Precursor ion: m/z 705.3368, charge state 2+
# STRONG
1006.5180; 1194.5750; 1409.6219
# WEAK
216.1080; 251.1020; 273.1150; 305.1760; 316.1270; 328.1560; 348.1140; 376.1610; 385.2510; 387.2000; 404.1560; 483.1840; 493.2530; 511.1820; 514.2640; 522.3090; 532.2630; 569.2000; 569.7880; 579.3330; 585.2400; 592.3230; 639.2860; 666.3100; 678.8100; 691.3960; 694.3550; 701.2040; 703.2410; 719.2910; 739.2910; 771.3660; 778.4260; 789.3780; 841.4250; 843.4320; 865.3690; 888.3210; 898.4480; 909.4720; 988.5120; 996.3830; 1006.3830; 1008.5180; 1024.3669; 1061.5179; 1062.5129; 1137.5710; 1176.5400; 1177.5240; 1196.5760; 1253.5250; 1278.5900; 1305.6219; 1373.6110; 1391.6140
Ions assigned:
y10: 1006.5180
y12: 1194.5750
b3: 273.1150
y8: 778.4260
y9: 909.4720
y6: 592.3230
b4: 404.1560
y5: 493.2530
a4: 376.1610
y13-NH3: 1305.6219
y7: 691.3960
y11: 1137.5710
y3: 305.1760
b7: 719.2910
PMSVV internal: 514.2640
y10-H2O: 988.5120
Sequences that fit: {"SQGMPMSVVSTSAK": 0.99}
Modified residues: none; Share of listed intensity explained: 50%; Bond coverage: 9 of 13; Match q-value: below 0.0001; Source protein: Uncharacterized protein (PDIGIT_LOCUS5630, A0A9W4UBG9); Location: 111-124; Taxon: Periconia digitata; Neutral mass: 1408.659 Da; Order taken from the database: S1-Q2, S10-T11, S12-K14

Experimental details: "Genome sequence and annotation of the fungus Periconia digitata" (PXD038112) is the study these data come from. The sample was prepared from Periconia digitata. Experimental condition: strain: Y3 (CNCM I-4278); material: mycelium. The proteins underwent trypsin digestion. Source instrument: timsTOF Pro.